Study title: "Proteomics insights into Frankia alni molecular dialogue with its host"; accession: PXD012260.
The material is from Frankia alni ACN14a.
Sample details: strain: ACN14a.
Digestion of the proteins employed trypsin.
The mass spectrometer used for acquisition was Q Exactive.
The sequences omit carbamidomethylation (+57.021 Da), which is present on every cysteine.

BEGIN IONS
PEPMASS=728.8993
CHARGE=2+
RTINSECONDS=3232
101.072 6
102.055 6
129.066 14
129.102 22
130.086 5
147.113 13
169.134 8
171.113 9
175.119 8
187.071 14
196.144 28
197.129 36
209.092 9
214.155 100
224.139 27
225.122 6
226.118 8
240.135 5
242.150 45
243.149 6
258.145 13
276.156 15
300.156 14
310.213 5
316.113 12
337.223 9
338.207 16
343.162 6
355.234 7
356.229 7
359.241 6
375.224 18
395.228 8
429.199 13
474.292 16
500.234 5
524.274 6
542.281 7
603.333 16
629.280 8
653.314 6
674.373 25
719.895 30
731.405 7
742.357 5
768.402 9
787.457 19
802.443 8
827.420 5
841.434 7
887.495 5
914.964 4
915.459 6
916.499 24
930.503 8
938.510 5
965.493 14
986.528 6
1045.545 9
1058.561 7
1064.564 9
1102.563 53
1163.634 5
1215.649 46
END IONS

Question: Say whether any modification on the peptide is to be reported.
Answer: No, none.

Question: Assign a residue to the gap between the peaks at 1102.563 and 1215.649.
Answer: That is a gap of 113.086, so it matches leucine or isoleucine (L/I) (residue mass 113.084).

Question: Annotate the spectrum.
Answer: 147.11 -> y1, 276.16 -> y2, 375.22 -> y3, 474.29 -> y4, 603.33 -> y5, 674.37 -> y6, 787.46 -> y7, 916.50 -> y8, 1045.55 -> y9, 1102.56 -> y10, 1215.65 -> y11, 242.15 -> b2, 355.23 -> b3, 129.10 -> y1-H2O, 130.09 -> y1-NH3, 258.15 -> y2-H2O, 224.14 -> b2-H2O, 225.12 -> b2-NH3, 337.22 -> b3-H2O, 338.21 -> b3-NH3, 395.23 -> b4-NH3, 524.27 -> b5-NH3, 653.31 -> b6-NH3, 965.49 -> b9-H2O, 1064.56 -> b10-H2O, 1163.63 -> b11-H2O, 101.07 -> a1, 214.16 -> a2, 719.90 -> prec-H2O(2+), 171.11 -> int. IG, 187.07 -> int. GE, 300.16 -> int. IGE, 316.11 -> int. GEE, 429.20 -> int. IGEE, 102.06 -> imm. E

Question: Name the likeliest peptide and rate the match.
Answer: QIIGEELAEVVEK (99%)